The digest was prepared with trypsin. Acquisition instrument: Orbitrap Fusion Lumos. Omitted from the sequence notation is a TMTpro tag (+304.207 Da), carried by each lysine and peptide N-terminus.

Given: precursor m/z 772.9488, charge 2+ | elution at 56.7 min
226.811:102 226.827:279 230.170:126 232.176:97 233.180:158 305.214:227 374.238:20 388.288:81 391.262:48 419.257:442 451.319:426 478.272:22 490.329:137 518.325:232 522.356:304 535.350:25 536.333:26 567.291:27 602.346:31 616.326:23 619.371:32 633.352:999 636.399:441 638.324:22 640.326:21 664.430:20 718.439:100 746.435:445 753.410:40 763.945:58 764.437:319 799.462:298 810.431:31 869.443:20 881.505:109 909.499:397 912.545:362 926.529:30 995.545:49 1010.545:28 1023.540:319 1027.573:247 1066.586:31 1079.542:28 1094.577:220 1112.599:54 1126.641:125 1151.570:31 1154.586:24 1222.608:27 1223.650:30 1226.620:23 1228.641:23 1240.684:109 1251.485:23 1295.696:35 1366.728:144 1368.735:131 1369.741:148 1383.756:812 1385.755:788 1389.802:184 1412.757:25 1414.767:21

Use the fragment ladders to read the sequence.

At charge 2+, a precursor m/z of 772.9488 gives a neutral mass of 1543.883 Da.

Here is the y series, read from the C-terminus and starting from water plus a proton (19.018):
y1 451.319: +432.301 = K(+304.21)
y2 522.356: +71.037 = A
y3 636.399: +114.043 = N
y4 799.462: +163.063 = Y
y5 912.545: +113.083 = L/I
y6 1027.573: +115.028 = D
y7 1126.641: +99.068 = V
Intact peptide (MH+) less the final y ion: 418.25 = N with the terminal +304.21

b series, read from the N-terminus, starting from a proton (1.007):
b1 419.257: +418.250 = N with the terminal +304.21
b2 518.325: +99.068 = V
b3 633.352: +115.027 = D
b4 746.435: +113.083 = L/I
b5 909.499: +163.064 = Y
b6 1023.540: +114.041 = N
b7 1094.577: +71.037 = A
Delta (MH+ - H2O - last b): 432.30 = K(+304.21)

Match = NVDLYNAK, mass (calc.) = 1543.886 Da. The mass differences alone cannot distinguish L from I.

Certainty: very strong
Annotation: intact tag (305.214); a1 (391.262); b1 (419.257); y1 (451.319); a2 (490.329); b2 (518.325); y2 (522.356); b3-NH3 (616.326); y3-NH3 (619.371); b3 (633.352); y3 (636.399); a4 (718.439); b4 (746.435); prec-H2O++ (763.945); prec-NH3++ (764.437); y4 (799.462); a5 (881.505); b5 (909.499); y5 (912.545); a6 (995.545); y6-NH3 (1010.545); b6 (1023.540); y6 (1027.573); a7 (1066.586); b7 (1094.577); y7 (1126.641)